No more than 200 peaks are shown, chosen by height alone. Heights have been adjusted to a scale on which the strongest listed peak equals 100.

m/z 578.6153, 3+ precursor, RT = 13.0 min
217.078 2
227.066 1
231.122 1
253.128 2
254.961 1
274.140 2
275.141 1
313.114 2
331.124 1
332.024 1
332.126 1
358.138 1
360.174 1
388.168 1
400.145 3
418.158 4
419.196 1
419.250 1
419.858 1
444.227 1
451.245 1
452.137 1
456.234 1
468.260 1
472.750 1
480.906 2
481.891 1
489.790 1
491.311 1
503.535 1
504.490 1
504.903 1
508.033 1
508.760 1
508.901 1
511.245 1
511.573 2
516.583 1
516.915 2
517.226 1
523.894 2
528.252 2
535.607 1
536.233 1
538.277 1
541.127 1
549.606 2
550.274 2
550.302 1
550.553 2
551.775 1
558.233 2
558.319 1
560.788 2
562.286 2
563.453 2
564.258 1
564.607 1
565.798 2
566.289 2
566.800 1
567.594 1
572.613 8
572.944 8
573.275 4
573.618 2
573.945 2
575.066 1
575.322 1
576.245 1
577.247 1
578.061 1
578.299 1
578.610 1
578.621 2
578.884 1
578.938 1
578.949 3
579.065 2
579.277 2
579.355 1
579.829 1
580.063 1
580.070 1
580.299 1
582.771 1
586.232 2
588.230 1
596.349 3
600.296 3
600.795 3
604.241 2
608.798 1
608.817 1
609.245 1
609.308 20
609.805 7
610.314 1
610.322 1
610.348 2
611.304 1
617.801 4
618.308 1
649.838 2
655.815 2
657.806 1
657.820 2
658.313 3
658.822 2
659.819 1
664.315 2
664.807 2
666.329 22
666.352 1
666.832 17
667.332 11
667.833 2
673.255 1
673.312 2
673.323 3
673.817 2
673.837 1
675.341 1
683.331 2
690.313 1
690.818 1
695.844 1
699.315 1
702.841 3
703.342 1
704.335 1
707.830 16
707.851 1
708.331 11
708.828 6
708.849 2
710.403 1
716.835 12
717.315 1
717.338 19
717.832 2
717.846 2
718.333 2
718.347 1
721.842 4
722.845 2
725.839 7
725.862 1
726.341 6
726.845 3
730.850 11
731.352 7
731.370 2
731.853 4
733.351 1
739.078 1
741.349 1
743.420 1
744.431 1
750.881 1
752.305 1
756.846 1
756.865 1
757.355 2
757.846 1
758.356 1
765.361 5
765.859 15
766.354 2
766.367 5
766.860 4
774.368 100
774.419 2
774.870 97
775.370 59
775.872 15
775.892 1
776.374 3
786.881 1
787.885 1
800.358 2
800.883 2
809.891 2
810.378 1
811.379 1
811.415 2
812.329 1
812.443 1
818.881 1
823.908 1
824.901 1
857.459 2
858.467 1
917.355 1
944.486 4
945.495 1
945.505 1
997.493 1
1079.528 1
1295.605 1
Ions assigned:
mz,ion
253.128,y2
468.260,y4
596.349,y5
743.420,y6
857.459,y7
944.486,y8
472.750,y8++
565.798,y9++
609.308,y10++
666.329,y11++
730.850,y12++
774.368,y13++
516.583,y13+++
823.908,y14++
549.606,y14+++
274.140,b3
517.226,b5
741.349,b13++
809.891,b14++
600.296,y10-H2O++
657.820,y11-NH3++
721.842,y12-H2O++
765.361,y13-H2O++
765.859,y13-NH3++
800.883,b14-H2O++
572.613,prec-H2O+++
578.610,prec+++
313.114,int(SEN-H2O)
331.124,int(SEN)
418.158,int(SENS)
516.915,y13+++ 13C
572.944,prec-H2O+++ 13C
573.275,prec-H2O+++ 13C2
600.795,y10-H2O++ 13C
609.805,y10++ 13C
666.832,y11++ 13C
667.332,y11++ 13C2
667.833,y11++ 13C3
731.352,y12++ 13C
731.853,y12++ 13C2
766.354,y13-NH3++ 13C
766.367,y13-NH3++ 13C
774.870,y13++ 13C
775.370,y13++ 13C2
775.872,y13++ 13C3
858.467,y7 13C
945.495,y8 13C
Candidate: SVSENSWSNFKSKHP (confidence 99%)
Mass error: +4.1 ppm
Explained intensity: 62%
From protein: Seminal vesicle secretory protein 5 (Svs5, P30933)
Residues: 57-71
Precursor neutral mass: 1732.824 Da
Residues the ladder does not order: S12-K13

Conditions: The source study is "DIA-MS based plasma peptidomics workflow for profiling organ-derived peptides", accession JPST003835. The sample is from Mus musculus. No protease was used to prepare these peptides. Measurements were performed with timsTOF HT as the instrument.